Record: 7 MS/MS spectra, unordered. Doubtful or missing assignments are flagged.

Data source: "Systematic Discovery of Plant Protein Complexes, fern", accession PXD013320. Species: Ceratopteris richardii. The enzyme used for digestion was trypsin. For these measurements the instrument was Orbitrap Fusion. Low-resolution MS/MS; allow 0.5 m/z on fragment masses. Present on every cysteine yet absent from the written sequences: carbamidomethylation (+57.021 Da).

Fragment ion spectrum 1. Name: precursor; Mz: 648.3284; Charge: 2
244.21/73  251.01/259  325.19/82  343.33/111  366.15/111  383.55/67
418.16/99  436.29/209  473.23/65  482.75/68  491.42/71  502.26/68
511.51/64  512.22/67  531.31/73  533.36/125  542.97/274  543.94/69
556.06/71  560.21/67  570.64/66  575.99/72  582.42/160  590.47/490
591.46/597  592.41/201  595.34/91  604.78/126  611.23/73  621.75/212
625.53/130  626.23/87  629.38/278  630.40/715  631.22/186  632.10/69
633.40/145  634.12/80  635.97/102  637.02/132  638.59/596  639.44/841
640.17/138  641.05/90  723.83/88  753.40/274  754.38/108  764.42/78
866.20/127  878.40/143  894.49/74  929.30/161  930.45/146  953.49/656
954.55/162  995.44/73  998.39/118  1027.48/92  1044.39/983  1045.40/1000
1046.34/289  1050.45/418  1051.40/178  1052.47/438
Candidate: DKVSIYGN[Deamidated]GDVK [98%]
Explained peaks: 418.16 [y(4)], 533.36 [y(5)], 590.47 [y(6)], 753.40 [y(7)], 866.20 [y(8)], 953.49 [y(9)], 1052.47 [y(10)], 244.21 [b(2)], 343.33 [b(3)], 878.40 [b(8)], 1050.45 [b(10)], 325.19 [b(3)-H2O], 639.44 [p-H2O 2+], 754.38 [y(7) M+1], 954.55 [y(9) M+1], 1051.40 [b(10) M+1]

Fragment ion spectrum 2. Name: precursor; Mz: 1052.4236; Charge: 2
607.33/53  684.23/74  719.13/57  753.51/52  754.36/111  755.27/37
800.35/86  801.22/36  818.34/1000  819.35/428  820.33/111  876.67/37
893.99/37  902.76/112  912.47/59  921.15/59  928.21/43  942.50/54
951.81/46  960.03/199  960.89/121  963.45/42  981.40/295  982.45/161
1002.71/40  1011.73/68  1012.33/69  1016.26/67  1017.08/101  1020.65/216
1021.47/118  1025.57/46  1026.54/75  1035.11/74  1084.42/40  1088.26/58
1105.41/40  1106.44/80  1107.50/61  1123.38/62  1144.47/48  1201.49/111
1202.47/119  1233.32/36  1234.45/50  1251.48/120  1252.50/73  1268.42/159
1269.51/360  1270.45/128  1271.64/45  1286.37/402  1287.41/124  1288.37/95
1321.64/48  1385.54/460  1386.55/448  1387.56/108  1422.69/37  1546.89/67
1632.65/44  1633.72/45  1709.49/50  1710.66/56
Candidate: GQN[Deamidated]GNSCPSGYYPGGPDM[Oxidation]TK [50%]; else GQNGN[Deamidated]SCPSGYYPGGPDM[Oxidation]TK [40%]; else GQ[Deamidated]NGNSCPSGYYPGGPDM[Oxidation]TK [5%]
The fragments leave the site open.
Explained peaks for the leading candidate: 607.33 [y(5)], 818.34 [y(8)], 981.40 [y(9)], 1144.47 [y(10)], 1201.49 [y(11)], 1385.54 [y(13)], 1632.65 [y(15)], 902.76 [y(17) 2+], 960.03 [y(18) 2+], 719.13 [b(7)], 1123.38 [b(11)], 1286.37 [b(12)], 1709.49 [b(17)], 800.35 [y(8)-H2O], 963.45 [y(9)-H2O], 1105.41 [b(11)-H2O], 1106.44 [b(11)-NH3], 1268.42 [b(12)-H2O], 819.35 [y(8) M+1], 982.45 [y(9) M+1], 1107.50 [b(11)-NH3 M+1], 1287.41 [b(12) M+1], 1386.55 [y(13) M+1], 1633.72 [y(15) M+1], 1710.66 [b(17) M+1]

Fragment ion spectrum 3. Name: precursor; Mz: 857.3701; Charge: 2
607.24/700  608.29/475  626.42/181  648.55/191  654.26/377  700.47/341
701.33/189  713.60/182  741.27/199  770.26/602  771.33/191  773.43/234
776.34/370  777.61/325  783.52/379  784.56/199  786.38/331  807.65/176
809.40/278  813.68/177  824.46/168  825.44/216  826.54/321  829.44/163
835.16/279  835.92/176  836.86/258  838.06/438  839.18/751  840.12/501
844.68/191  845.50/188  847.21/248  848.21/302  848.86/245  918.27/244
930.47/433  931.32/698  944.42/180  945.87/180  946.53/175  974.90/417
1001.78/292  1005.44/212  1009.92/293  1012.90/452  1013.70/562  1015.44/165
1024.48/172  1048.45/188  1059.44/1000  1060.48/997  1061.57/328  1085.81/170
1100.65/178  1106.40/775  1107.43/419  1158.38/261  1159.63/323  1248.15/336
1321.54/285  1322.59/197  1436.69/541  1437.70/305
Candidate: YIDYVECYPDGYR picked at isotope +1 [99%]
Explained peaks: 607.24 [y(5)], 770.26 [y(6)], 930.47 [y(7)], 1059.44 [y(8)], 1158.38 [y(9)], 1321.54 [y(10)], 1436.69 [y(11)], 654.26 [b(5)], 783.52 [b(6)], 1106.40 [b(8)], 626.42 [a(5)], 848.21 [p-H2O 2+], 771.33 [y(6) M+1], 784.56 [b(6) M+1], 1107.43 [b(8) M+1], 1322.59 [y(10) M+1], 1437.70 [y(11) M+1]

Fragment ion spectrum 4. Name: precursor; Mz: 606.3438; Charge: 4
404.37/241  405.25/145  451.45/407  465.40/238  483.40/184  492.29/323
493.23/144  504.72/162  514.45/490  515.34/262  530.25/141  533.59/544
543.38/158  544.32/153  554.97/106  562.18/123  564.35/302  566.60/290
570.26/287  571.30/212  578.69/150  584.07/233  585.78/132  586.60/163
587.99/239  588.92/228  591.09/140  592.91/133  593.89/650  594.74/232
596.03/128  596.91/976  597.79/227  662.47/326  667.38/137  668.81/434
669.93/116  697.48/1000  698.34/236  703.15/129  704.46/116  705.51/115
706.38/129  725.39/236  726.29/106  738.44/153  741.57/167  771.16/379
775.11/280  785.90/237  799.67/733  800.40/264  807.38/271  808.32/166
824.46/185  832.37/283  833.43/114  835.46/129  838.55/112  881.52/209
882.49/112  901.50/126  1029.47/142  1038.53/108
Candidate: VTDKPIAVGFGISKPEHAIQVSK picked at isotope +1 [90%]
Explained peaks: 668.81 [y(12) 2+], 697.48 [y(13) 2+], 771.16 [y(14) 2+], 514.45 [y(14) 3+], 799.67 [y(15) 2+], 533.59 [y(15) 3+], 725.39 [b(7)], 824.46 [b(8)], 881.52 [b(9)], 543.38 [b(11) 2+], 726.29 [b(7) M+1], 882.49 [b(9) M+1]

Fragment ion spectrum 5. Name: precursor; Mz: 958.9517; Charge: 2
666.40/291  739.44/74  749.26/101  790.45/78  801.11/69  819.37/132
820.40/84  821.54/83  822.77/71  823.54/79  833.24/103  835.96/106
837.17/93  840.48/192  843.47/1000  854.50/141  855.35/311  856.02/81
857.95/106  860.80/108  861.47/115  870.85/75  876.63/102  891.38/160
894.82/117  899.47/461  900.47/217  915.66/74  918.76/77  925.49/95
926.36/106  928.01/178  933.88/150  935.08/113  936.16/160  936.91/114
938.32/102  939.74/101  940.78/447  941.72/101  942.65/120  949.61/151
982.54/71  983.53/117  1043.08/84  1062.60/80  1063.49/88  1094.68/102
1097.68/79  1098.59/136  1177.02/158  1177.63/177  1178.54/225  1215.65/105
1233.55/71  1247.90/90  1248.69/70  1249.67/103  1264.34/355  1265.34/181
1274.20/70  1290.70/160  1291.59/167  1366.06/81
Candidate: YVEYALDVPM[Oxidation]YFAYR picked at isotope +1 [45%]
Explained peaks: 1062.60 [y(8)], 1177.63 [y(9)], 1290.70 [y(10)], 739.44 [b(6)], 854.50 [b(7)], 949.61 [p-H2O 2+]

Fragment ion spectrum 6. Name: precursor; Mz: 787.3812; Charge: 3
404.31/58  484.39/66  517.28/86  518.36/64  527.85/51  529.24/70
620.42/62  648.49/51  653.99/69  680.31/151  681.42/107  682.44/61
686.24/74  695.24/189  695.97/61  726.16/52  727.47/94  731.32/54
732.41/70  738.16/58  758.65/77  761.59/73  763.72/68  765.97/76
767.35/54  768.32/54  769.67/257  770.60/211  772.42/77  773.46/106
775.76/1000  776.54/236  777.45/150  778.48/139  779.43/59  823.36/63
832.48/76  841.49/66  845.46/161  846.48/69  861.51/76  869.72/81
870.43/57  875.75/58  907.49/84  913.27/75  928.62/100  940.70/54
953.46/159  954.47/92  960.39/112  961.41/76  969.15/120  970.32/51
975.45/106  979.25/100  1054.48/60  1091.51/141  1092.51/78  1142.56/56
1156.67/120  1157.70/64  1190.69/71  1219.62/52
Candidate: KGETLFVTDLDSTN[Deamidated]GTYINDR [80%]
Explained peaks: 404.31 [y(3)], 517.28 [y(4)], 680.31 [y(5)], 953.46 [y(8)], 1054.48 [y(9)], 529.24 [b(5)], 775.76 [b(7)], 1219.62 [b(11)], 653.99 [b(12) 2+], 979.25 [b(18) 2+], 907.49 [y(16)-H2O 2+], 954.47 [y(8) M+1]

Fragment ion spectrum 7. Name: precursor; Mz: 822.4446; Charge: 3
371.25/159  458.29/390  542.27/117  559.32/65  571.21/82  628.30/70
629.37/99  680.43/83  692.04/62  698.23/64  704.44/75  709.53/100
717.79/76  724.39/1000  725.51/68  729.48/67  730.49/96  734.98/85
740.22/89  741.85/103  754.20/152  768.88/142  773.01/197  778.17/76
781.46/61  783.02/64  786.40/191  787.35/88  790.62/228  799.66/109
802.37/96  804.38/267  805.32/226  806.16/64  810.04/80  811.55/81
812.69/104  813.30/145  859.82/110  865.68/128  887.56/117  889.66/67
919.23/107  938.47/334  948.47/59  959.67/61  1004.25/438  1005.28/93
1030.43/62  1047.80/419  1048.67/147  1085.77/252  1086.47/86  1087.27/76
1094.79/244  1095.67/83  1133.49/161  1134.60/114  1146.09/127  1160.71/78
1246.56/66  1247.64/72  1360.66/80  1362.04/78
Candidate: LYPAEDFPTVLIFATGTGISPVR picked at isotope +1 [90%]
Explained peaks: 371.25 [y(3)], 458.29 [y(4)], 571.21 [y(5)], 628.30 [y(6)], 729.48 [y(7)], 786.40 [y(8)], 887.56 [y(9)], 1094.79 [y(21) 2+], 1133.49 [b(10)], 1246.56 [b(11)], 680.43 [b(12) 2+], 754.20 [b(13) 2+], 919.23 [b(17) 2+], 1004.25 [b(19) 2+], 1047.80 [b(20) 2+], 1146.09 [b(22) 2+], 1085.77 [y(21)-H2O 2+], 938.47 [b(18)-H2O 2+], 787.35 [y(8) M+1], 1134.60 [b(10) M+1]